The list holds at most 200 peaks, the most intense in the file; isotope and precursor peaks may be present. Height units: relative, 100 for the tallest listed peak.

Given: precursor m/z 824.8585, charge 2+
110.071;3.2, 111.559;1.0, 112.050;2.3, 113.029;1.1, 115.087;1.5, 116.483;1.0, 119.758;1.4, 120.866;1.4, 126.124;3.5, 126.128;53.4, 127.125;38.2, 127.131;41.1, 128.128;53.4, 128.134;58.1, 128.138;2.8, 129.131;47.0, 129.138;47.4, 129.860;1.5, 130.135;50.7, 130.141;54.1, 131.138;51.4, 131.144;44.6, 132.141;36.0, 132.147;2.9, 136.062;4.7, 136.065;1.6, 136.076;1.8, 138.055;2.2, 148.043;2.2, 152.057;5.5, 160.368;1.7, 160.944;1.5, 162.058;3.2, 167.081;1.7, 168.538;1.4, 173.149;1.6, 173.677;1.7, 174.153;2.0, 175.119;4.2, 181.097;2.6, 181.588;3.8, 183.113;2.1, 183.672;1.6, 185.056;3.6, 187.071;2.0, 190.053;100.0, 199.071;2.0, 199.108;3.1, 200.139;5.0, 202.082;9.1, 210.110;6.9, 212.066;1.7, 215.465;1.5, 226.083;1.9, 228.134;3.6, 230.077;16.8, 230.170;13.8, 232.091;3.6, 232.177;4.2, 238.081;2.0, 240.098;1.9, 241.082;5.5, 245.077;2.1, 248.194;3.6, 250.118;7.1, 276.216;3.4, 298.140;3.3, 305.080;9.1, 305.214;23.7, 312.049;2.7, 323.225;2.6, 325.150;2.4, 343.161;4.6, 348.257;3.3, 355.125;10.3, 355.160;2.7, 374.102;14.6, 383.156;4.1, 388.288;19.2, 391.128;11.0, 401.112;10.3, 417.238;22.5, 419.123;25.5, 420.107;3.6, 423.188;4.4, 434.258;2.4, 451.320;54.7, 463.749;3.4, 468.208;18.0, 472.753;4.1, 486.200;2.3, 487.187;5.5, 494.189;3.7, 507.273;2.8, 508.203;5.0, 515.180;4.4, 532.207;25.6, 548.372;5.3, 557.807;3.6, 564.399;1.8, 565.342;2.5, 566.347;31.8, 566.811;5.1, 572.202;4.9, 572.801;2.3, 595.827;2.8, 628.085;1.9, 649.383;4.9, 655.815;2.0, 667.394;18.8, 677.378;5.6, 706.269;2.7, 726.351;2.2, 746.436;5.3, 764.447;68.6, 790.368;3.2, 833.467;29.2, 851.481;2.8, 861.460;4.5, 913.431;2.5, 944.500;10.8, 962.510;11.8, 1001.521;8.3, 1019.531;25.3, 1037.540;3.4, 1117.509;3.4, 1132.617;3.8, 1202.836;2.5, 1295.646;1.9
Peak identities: y1+ +K(tmtpro) at 451.320; y2+ +D at 566.347; y3+ +T at 667.394; y4+ +P at 764.447; y7+ +GES(ph) at 1117.509; b1+ +(ac)-M(ox) at 190.053; b2+ +D at 305.080; b3+ +N at 419.123; b4+ +L at 532.207; y3-H2O+ at 649.383; y4-H2O+ at 746.436; y5-H3PO4+ at 833.467; y5-H2O+ at 913.431; y5-H3PO4++ at 417.238; y6-H3PO4+ at 962.510; y7-H3PO4+ at 1019.531; y8-H3PO4+ at 1132.617; y8-H3PO4++ at 566.811; b2-CH4SO+ at 241.082; b3-CH4SO+ at 355.125; b3-H2O+ at 401.112; b4-CH4SO+ at 468.208; b4-NH3+ at 515.180; b5-NH3+ at 572.202; a1+ at 162.058; a3+ at 391.128; int. PT-H2O at 181.097; int. GE at 187.071; int. PT at 199.108; int. NL-CO at 200.139; int. DN-CO at 202.082; int. NL at 228.134; int. DN at 230.077; int. DNL at 343.161; tag ion at 305.214; reporter at 126.124; reporter at 126.128; reporter at 127.125; reporter at 127.131; reporter at 128.128; reporter at 128.134; reporter at 128.138; reporter at 129.131; reporter at 129.138; reporter at 130.135; reporter at 130.141; reporter at 131.138; reporter at 131.144; reporter at 132.141; reporter at 132.147
Hits:
#1 (ac)-M(ox)DNLGES(ph)PTDK(tmtpro) (0.99)
Elemental formula: C58[13C]7H107N14[15N]2O29PS
Calculated monoisotopic mass: 1647.7024 Da
Error: +0.0 ppm
Intensity explained: 81%
Cleavages seen: 8 of 10
From protein: Transcription initiation factor TFIID subunit 11 (Taf11, Q99JX1)
Location: 1-11
Measured neutral mass: 1647.702 Da
Order not shown by the fragments: G5-S7

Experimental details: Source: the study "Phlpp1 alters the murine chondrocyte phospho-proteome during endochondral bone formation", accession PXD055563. Species of origin: Mus musculus. Recorded for this sample: material: chondrocytes; extract: phosphopeptide enriched (Fe-NTA); fraction: 09. The digestion used trypsin. The measurements were made on Orbitrap Fusion Lumos.